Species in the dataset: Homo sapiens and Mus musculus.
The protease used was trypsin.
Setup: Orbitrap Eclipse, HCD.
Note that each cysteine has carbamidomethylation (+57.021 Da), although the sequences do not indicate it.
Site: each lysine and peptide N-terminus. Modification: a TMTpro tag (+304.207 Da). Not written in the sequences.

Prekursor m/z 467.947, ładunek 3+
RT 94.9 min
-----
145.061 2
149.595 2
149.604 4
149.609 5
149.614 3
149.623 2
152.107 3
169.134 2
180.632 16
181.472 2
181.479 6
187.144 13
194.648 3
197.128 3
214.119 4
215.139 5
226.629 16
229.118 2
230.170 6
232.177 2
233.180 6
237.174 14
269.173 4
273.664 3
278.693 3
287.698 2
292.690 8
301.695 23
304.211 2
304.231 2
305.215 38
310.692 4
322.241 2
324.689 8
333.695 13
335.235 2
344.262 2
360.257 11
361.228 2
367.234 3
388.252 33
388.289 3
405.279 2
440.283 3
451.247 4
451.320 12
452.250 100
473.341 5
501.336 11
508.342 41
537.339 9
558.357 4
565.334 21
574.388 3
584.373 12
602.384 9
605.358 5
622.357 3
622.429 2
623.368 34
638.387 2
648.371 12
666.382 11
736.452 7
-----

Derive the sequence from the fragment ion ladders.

The precursor at m/z 467.947, charge 3+, has a neutral mass of 1400.819 Da.

Beginning at water plus a proton (19.018), read the y ions from the C-terminus:
y1 451.320: +432.302 = K(+304.21)
y2 508.342: +57.022 = G
y3 623.368: +115.026 = D
y4 736.452: +113.084 = L/I
Interval from the last y ion to the full peptide (MH+): 665.37 = a gap, not read here

b series, N-terminal residue first, counted from a proton (1.007):
b1 452.250: +451.243 = M(+15.99) with the terminal +304.21
b2 565.334: +113.084 = L/I
b3 666.382: +101.048 = T

The assignment is M[+15.9949]ITIDGK, and calculation gives its mass as 1400.819 Da. Note that the steps do not separate L from I.

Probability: 0.99
Peaks accounted for: 452.250 b(1)+ | 508.342 y(2)+ | 305.215 tag ion | 623.368 y(3)+ | 565.334 b(2)+ | 187.144 internal-IT-CO | 648.371 b(3)-H2O+ | 451.320 y(1)+ | 666.382 b(3)+ | 501.336 b(2)-CH4SO+ | 602.384 b(3)-CH4SO+ | 537.339 a(2)+ | 736.452 y(4)+ | 605.358 y(3)-H2O+ | 215.139 internal-IT | 197.128 internal-IT-H2O | 229.118 internal-ID | 638.387 a(3)+